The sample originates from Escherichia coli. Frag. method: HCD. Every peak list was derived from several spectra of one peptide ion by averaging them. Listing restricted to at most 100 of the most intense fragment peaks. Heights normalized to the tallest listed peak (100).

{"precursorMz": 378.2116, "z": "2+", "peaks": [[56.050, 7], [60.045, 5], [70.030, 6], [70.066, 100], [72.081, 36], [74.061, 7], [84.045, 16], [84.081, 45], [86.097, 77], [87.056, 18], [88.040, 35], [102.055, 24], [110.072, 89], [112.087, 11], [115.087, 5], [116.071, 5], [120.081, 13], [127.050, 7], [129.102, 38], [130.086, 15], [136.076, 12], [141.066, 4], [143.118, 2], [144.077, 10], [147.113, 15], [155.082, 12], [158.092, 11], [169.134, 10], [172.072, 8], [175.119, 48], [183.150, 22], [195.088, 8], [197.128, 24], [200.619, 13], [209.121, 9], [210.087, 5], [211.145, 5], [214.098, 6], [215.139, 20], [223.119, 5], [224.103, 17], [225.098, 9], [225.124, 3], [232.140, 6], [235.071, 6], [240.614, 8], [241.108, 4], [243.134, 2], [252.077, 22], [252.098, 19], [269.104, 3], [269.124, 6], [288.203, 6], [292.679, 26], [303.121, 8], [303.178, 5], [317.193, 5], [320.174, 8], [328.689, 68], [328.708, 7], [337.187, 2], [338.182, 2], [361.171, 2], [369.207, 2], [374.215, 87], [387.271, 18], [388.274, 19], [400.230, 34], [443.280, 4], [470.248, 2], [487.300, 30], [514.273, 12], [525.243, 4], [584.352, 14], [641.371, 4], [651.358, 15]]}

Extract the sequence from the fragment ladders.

The precursor at m/z 378.2116 with charge 2+ has a neutral mass of 754.409 Da.

y series | from C-terminus | start H2O + H+ (19.018):
y1 175.119: +156.101 = R
y3 317.193: +142.074 = possibly A + A
y4 374.215: +57.022 = G
y5 487.300: +113.085 = L/I
y6 584.352: +97.052 = P
y7 641.371: +57.019 = G
The last y ion falls 114.04 short of MH+, which corresponds to N

Stepping through the b ions from the N-terminus, beginning from a proton (1.007):
b2 172.072: +171.065 = a mass that would fit G + N
b3 269.124: +97.052 = P

Combined: NGPLG[142.074]R. These steps give only the mass of each gap. Leu and Ile weigh the same, so both are written L.

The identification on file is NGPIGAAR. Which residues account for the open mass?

The gap of 142.074 is AA, calculated 142.074.
Peptide mass: 754.409 Da (calculated).

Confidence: firm
Labelled peaks:
- 70.066: immonium P
- 86.097: immonium L/I
- 87.056: a1
- 112.087: immonium R-17
- 144.077: a2
- 158.092: y1-17
- 172.072: b2
- 175.119: y1
- 252.098: b3-17
- 269.124: b3
- 292.679: y6^2
- 317.193: y3
- 369.207: precursor-18^2
- 374.215: y4
- 487.300: y5
- 584.352: y6
- 641.371: y7